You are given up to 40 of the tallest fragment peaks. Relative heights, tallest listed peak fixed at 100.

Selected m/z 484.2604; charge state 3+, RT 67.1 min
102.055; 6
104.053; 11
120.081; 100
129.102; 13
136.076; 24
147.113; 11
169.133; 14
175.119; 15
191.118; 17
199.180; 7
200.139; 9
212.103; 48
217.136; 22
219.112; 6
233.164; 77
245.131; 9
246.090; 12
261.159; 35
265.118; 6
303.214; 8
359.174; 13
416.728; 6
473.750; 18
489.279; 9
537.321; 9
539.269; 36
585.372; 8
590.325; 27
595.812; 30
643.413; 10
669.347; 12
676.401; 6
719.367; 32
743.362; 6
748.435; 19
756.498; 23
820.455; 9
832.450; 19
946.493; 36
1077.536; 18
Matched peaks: Imm-F at 120.081, a2+ at 233.164, y8+ at 946.493, y9++ at 539.269, b2+ at 261.159, y6+ at 719.367, y10++ at 595.812, y5+ at 590.325, internal-IM-CO at 217.136, y7+ at 832.450, y8++ at 473.750, y9+ at 1077.536, y1+ at 175.119, internal-IMN at 359.174, y11++ at 669.347, internal-MN at 246.090, Imm-M at 104.053, internal-IM at 245.131, y4+ at 489.279, y2+ at 303.214, Imm-E at 102.055, y7++ at 416.728
Match: LFIMNLETGEKR
ID confidence: firm
PTMs: none
Calculated monoisotopic mass: 1449.7650 Da
Precursor mass error: -3.9 ppm
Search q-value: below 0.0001
Neutral mass: 1449.759 Da
Stretches of unproven order: G9-E10

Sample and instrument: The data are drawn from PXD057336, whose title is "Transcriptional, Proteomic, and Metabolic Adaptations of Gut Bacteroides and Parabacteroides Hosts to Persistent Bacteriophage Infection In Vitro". Pellets and lyophilized supernatants were lysed in SDS/TEAB, reduced with DTT, alkylated with IAA and trypsin-digested on S-Trap columns. 1D nanoLC-MS/MS ran on a 75 cm C18 column with a 140 min gradient on an Orbitrap Exploris 480, top-15 DDA. Proteins were cut into peptides with trypsin. Which instrument and fragmentation? Orbitrap Exploris 480 and HCD.